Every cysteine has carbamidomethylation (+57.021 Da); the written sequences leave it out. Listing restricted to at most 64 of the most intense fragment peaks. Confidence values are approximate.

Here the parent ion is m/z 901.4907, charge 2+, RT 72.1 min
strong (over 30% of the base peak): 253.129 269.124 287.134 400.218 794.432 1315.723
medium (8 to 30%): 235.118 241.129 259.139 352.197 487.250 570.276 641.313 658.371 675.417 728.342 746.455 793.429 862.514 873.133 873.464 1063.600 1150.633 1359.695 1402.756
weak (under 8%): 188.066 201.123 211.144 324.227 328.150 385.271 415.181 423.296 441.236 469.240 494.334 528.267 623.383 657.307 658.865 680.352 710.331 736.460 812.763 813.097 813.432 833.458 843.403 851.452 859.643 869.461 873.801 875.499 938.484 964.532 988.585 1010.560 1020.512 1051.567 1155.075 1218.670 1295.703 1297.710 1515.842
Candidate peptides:
1) [+43.0058]-GSVISPTELEAPILVPH: 0.99
Elemental formula: C81H132N20O26; Intensity explained: 57%; Organism: Homo sapiens; Measured neutral mass: 1800.967 Da; Residues the ladder does not order: G1-S2, T7-E8, P12-L14, P16-H17
Interpreted peaks: 188.066: b2, 201.123: internal IS, 211.144: internal PI, 235.118: y2-H2O, 253.129: y2, 259.139: a3, 269.124: b3-H2O, 287.134: b3, 324.227: internal PIL, 328.150: internal PTE, 352.197: y3, 400.218: b4, 415.181: internal SPTE, 423.296: internal PILV, 441.236: internal PTEL, 469.240: b5-H2O, 487.250: b5, 570.276: internal PTELE, 641.313: internal PTELEA, 658.371: y12++, 675.417: y6, 746.455: y7, 875.499: y8, 988.585: y9, 1218.670: y11, 1297.710: y12-H2O, 1315.723: y12, 1402.756: y13, 1515.842: y14

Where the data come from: Species: Homo sapiens. Experimental condition: strain: BT-474; material: cultured breast cancer cells; extract: full proteome, hydrophilic strong anion exchange fractionation; fraction: 12. Fragmentation was done with HCD.